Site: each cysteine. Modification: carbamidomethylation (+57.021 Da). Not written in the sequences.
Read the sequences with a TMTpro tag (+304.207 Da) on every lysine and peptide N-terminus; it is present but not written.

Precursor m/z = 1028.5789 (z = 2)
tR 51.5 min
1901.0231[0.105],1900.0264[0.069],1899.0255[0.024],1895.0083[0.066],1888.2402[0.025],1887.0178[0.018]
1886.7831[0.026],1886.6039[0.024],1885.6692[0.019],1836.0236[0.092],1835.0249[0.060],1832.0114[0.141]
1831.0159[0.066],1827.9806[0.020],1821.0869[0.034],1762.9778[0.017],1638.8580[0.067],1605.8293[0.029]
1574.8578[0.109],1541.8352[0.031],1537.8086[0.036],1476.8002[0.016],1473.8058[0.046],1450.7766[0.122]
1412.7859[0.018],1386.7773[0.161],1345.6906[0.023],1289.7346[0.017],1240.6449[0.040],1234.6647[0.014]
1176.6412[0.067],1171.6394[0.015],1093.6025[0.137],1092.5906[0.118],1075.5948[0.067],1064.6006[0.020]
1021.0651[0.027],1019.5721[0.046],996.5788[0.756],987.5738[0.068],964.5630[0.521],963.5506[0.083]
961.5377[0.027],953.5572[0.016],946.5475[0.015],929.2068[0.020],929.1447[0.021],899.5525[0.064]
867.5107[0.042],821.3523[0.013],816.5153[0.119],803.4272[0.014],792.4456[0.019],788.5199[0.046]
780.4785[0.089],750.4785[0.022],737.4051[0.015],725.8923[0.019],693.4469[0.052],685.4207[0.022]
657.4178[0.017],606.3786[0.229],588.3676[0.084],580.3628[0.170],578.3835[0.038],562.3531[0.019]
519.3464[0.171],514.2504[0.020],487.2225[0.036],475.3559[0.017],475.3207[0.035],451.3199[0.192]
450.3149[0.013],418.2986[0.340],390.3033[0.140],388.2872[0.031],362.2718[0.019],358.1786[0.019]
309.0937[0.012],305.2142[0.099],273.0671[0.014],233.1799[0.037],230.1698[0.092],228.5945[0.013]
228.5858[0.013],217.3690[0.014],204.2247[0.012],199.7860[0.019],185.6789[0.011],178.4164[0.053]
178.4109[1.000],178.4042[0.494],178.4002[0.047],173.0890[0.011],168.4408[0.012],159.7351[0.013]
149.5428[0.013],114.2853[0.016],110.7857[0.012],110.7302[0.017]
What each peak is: {"y1": 451.3199, "y2": 580.3628, "y3": 693.4469, "y4": 780.4785, "y5": 867.5107, "y6": 964.5630, "y7": 1093.6025, "y8": 1240.6449, "y10": 1450.7766, "y10^2+": 725.8923, "y11": 1537.8086, "y12": 1638.8580, "b1": 418.2986, "b2": 519.3464, "b3": 606.3786, "b5": 816.5153, "b6": 963.5506, "b7": 1092.5906, "b11": 1476.8002, "b12": 1605.8293, "y2-H2O": 562.3531, "y6-H2O": 946.5475, "y7-H2O": 1075.5948, "y8-CH4SO": 1176.6412, "y9-CH4SO": 1289.7346, "y10-CH4SO": 1386.7773, "y11-CH4SO": 1473.8058, "y12-CH4SO": 1574.8578, "b3-H2O": 588.3676, "b4-H2O": 685.4207, "b6-CH4SO": 899.5525, "b8-H2O": 1171.6394, "b10-H2O": 1345.6906, "b12-CH4SO": 1541.8352, "a1": 390.3033, "a3": 578.3835, "a5": 788.5199, "a7": 1064.6006, "prec-CH4SO^2+": 996.5788, "prec-H2O^2+": 1019.5721, "internal-PLM(+15.99)": 358.1786, "internal-PLM(+15.99)E": 487.2225, "internal-PSSIE": 514.2504, "whole tag": 305.2142}
Candidates, best first:
1) ITSPLM(+15.99)EPSSIEK, 99%
PTMs: oxidation on M6; Elemental formula: C78[13C]14H156N16[15N]4O29S; Precursor error: +0.7 ppm; Intensity explained: 59%; Bonds covered: 11 of 12; Protein match: Proteasome subunit alpha type-5 (PSMA5, P28066); Residues: 54-66

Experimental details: The sample comes from Homo sapiens. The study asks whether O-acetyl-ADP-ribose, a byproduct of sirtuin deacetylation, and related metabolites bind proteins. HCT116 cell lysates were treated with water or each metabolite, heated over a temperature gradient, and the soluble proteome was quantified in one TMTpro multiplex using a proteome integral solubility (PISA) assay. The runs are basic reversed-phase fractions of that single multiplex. Recorded for this sample: strain: HCT116; material: cell lysate; extract: soluble fraction after 48-58 °C heat gradient; multiplexed treatments: water control, O-acetyl-ADP-ribose, ADP-ribose, nicotinamide, NAD, AMP (1 mM each). Peptides were produced with trypsin as the protease. Mass spectrometer: Orbitrap Fusion Lumos. Fragmentation method: HCD.